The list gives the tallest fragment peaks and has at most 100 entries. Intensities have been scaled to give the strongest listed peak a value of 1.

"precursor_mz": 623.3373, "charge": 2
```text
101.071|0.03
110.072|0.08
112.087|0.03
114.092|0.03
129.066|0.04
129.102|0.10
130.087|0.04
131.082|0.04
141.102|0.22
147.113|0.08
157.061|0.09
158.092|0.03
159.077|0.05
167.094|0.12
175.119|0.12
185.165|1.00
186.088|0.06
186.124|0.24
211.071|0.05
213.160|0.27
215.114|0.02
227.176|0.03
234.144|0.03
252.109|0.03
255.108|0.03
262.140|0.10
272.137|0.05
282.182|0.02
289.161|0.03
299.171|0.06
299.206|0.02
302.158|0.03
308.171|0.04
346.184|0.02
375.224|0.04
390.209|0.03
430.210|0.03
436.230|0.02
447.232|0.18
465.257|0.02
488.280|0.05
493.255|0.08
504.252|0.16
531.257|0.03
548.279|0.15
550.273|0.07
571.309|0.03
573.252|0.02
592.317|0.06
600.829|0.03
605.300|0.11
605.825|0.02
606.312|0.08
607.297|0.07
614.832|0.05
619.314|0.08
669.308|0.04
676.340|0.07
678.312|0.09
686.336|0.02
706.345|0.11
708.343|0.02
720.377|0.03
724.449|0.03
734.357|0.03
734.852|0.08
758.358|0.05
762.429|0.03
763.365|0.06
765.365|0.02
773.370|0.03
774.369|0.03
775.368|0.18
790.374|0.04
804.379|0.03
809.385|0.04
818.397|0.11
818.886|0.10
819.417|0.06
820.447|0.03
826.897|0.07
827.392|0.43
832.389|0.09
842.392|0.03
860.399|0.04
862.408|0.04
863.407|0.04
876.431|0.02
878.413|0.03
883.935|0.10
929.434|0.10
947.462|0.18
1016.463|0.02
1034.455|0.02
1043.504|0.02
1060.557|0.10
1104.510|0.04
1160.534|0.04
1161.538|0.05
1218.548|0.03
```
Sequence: [+57.0215]-KIENSELLDK
Probability correct: 0.25
Other contenders: K[+57.0215]IENSELLDK, probability 0.15; another sequence or form, probability 0.60
The peaks do not settle the modification site.
Fragment annotation, assuming the first:
| m/z | ion |
|---|---|
| 129.10 | y1-H2O |
| 130.09 | y1-NH3 |
| 147.11 | y1 |
| 186.12 | b1 |
| 262.14 | y2 |
| 282.18 | b2-NH3 |
| 299.21 | b2 |
| 375.22 | y3 |
| 436.23 | b7++ |
| 947.46 | y8 |
| 1060.56 | y9 |

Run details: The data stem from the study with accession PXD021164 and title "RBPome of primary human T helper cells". This sample is of Homo sapiens origin. The study maps RNA-binding proteins (the RBPome) of primary T helper cells by UV crosslinking followed by oligo-dT RNA interactome capture and orthogonal organic phase separation. This human RNA interactome capture subset compares UV-crosslinked with non-crosslinked CD4+ T cell blasts cultured under TH0 conditions from separate donors, plus one induced regulatory T cell sample. Experimental condition: material: CD4+ T helper cells (TH0 culture); treatment: UV crosslinking; extract: oligo-dT RNA interactome capture eluate, RNase treated. The sample was digested using trypsin. Mass spectrometer: Q Exactive HF. Fragmentation method: HCD.